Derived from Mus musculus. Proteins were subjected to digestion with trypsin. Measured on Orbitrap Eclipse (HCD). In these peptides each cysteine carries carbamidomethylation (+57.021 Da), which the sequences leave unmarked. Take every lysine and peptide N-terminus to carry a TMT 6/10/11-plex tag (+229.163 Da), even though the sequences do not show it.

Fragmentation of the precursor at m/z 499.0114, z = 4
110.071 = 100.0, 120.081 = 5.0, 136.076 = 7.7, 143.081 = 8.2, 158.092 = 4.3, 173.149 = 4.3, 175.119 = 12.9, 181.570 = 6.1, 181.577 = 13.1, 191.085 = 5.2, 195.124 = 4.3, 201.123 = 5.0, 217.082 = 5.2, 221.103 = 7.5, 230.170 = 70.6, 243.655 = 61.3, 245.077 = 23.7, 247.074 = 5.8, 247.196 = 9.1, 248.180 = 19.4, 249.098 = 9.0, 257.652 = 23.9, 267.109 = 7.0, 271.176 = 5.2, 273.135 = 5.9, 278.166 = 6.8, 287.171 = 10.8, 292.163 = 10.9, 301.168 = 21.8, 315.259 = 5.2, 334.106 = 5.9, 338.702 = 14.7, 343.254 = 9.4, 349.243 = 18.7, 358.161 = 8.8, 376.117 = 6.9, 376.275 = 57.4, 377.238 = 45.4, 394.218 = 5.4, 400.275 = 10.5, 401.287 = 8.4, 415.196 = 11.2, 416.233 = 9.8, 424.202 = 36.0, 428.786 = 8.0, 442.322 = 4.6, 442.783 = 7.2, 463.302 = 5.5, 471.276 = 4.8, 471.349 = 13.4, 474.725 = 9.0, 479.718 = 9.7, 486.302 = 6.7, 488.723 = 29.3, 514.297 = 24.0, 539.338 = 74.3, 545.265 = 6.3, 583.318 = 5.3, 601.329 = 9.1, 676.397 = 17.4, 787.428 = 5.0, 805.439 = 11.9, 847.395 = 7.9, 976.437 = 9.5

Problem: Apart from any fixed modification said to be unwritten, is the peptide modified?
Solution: None to report.

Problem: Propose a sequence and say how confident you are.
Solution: FHSMDELVEHYK
Estimated probability: 0.99

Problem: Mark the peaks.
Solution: immonium H = 110.07 | immonium F = 120.08 | immonium Y = 136.08 | int(DE-CO) = 217.08 | intact tag = 230.17 | int(DE) = 245.08 | int(MD) = 247.07 | int(EH-H2O) = 249.10 | b2++ = 257.65 | int(EH) = 267.11 | b3-H2O++ = 292.16 | b3++ = 301.17 | int(SMD) = 334.11 | y3++ = 338.70 | a1 = 349.24 | int(DEL) = 358.16 | int(MDE) = 376.12 | y1 = 376.28 | b1 = 377.24 | y4-H2O++ = 394.22 | b5-H2O++ = 415.20 | b5++ = 424.20 | b6-H2O++ = 479.72 | a2 = 486.30 | b6++ = 488.72 | b2 = 514.30 | y2 = 539.34 | b7++ = 545.27 | b3-H2O = 583.32 | b3 = 601.33 | y3 = 676.40 | y4-H2O = 787.43 | y4 = 805.44 | b5 = 847.40 | b6 = 976.44

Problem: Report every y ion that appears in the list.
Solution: y1, y2, y3 and y4.

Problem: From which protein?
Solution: Cytoplasmic protein NCK2 (Nck2, O55033), residues 349 to 360.